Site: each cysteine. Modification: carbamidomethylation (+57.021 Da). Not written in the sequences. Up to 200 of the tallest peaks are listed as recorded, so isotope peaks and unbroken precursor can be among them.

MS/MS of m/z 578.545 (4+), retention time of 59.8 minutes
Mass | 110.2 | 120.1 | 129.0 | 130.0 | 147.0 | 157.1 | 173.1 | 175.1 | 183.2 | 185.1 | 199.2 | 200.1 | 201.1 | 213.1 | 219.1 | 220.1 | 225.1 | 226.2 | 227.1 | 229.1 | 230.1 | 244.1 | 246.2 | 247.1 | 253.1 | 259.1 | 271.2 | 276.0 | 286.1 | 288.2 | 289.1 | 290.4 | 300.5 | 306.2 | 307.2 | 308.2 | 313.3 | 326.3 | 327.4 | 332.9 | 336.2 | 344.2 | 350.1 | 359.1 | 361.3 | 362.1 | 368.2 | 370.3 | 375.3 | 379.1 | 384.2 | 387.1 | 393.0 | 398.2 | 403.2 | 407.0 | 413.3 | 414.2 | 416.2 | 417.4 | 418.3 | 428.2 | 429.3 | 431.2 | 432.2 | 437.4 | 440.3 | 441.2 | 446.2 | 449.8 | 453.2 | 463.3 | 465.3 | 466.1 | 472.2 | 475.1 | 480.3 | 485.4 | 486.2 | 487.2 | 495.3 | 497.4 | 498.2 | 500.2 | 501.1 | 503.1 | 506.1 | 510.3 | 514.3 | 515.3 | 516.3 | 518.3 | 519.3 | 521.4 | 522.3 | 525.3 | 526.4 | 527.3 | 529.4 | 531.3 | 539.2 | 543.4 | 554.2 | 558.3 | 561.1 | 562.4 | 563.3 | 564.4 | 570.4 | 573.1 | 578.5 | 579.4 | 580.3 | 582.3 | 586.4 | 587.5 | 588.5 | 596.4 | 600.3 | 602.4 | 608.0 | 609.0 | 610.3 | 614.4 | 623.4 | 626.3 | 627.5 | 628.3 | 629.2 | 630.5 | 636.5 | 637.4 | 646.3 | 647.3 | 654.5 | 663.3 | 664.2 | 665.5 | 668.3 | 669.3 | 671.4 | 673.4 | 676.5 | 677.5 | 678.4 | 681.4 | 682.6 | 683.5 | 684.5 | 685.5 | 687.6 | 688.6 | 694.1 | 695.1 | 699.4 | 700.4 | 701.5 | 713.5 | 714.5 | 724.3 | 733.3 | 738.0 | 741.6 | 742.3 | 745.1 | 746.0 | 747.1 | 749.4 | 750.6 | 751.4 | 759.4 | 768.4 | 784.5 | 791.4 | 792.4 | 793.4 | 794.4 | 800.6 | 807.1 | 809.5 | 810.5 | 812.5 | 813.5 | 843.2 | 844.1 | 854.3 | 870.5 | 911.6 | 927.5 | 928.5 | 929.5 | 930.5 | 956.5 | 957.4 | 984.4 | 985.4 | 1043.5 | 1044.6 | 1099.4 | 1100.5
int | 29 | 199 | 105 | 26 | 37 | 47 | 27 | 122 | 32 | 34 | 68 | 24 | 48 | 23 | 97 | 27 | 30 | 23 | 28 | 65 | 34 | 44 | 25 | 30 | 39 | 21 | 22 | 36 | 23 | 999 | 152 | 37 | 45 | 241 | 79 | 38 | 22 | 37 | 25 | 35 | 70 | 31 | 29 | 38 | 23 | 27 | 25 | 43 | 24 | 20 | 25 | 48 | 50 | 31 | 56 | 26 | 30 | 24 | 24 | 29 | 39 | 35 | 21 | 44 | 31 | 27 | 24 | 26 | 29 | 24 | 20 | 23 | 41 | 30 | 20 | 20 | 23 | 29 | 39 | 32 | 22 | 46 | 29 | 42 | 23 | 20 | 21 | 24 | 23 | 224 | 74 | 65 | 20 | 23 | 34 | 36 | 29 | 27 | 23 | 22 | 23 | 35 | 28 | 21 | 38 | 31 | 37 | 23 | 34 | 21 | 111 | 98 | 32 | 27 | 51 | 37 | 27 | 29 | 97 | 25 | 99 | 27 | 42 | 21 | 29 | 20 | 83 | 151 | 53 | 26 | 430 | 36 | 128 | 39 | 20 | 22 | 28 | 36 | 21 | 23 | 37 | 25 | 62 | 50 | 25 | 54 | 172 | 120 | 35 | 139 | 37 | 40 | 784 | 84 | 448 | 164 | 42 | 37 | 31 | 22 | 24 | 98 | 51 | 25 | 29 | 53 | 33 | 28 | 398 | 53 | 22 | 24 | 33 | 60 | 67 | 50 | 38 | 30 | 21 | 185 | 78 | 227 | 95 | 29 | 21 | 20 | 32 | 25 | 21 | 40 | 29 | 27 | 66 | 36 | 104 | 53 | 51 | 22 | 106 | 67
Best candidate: LAKDGDVIIDGGNSFYKDDIR
Probability: 99%
Competing matches: none
Calculated mass: 2310.1492 Da; Backbone bonds with an ion: 19 of 20; Protein match: Decarboxylating 6-phosphogluconate dehydrogenase (gnd, A0ABU5LTV5); Protein positions: 83-103
Fragment assignments: y1 (175.1); y2 (288.2); y3 (403.2); y4 (518.3); y5 (646.3); y6 (809.5); y7 (956.5); y8 (1043.5); y10++ (608.0); y11++ (636.5); y12++ (694.1); y13++ (750.6); y20++ (1099.4); b2 (185.1); b3 (313.3); b4 (428.2); b5 (485.4); b6 (600.3); b7 (699.4); b8 (812.5); y5-H2O (628.3); y11-H2O++ (627.5); imm F (120.1); y4 13C (519.3); y5-H2O 13C (629.2); y5 13C (647.3); b7 13C (700.4); y6 13C (810.5); b8 13C (813.5); y7 13C (957.4); y8 13C (1044.6)

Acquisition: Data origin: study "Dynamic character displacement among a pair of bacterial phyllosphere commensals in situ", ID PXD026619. The study's record names Rhizobium sp. Leaf68 and Sphingomonas sp. Leaf257. The protein sample was treated with trypsin for digestion. Run on Orbitrap Fusion, fragmented with HCD. Fragments were measured at unit resolution, so match them within 0.5 m/z.